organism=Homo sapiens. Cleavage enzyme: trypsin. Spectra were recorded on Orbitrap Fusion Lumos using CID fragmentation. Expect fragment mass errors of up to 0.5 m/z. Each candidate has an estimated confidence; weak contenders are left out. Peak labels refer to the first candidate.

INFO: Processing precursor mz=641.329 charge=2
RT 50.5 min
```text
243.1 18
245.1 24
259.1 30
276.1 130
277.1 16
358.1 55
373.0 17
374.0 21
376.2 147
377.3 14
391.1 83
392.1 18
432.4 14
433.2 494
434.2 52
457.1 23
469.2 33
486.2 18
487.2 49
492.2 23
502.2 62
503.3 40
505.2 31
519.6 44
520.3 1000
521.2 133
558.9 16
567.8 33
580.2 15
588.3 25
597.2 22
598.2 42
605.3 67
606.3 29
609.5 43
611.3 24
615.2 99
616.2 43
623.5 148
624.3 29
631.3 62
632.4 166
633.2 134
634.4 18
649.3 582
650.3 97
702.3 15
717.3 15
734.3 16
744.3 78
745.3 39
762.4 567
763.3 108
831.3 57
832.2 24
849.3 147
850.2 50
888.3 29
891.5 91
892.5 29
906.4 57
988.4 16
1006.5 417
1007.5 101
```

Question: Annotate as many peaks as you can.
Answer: [(376.2, "y1"), (433.2, "y2"), (520.3, "y3"), (649.3, "y4"), (762.4, "y5"), (891.5, "y6"), (1006.5, "y7"), (567.8, "y8++"), (276.1, "b2"), (391.1, "b3"), (849.3, "b7"), (906.4, "b8"), (631.3, "y4-H2O"), (988.4, "y7-H2O"), (259.1, "b2-NH3"), (374.0, "b3-NH3"), (615.2, "b5-H2O"), (744.3, "b6-H2O"), (831.3, "b7-H2O"), (888.3, "b8-H2O"), (492.2, "a4"), (632.4, "parent-H2O++"), (377.3, "y1 isotope"), (392.1, "b3 isotope"), (434.2, "y2 isotope"), (521.2, "y3 isotope"), (650.3, "y4 isotope"), (763.3, "y5 isotope"), (850.2, "b7 isotope"), (892.5, "y6 isotope"), (1007.5, "y7 isotope")]

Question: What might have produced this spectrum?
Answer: FQDELESGK(tmt)
Confidence in the match: 99%

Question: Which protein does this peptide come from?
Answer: U2 snRNP-associated SURP motif-containing protein (U2SURP, O15042), residues 854 to 862.

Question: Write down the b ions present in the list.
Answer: b2, b3, b7 and b8.

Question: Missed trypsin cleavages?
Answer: Missed cleavages: none.

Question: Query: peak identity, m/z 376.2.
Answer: The ion at m/z 376.2 is y1, corresponding to the last residue (K), charge 1+.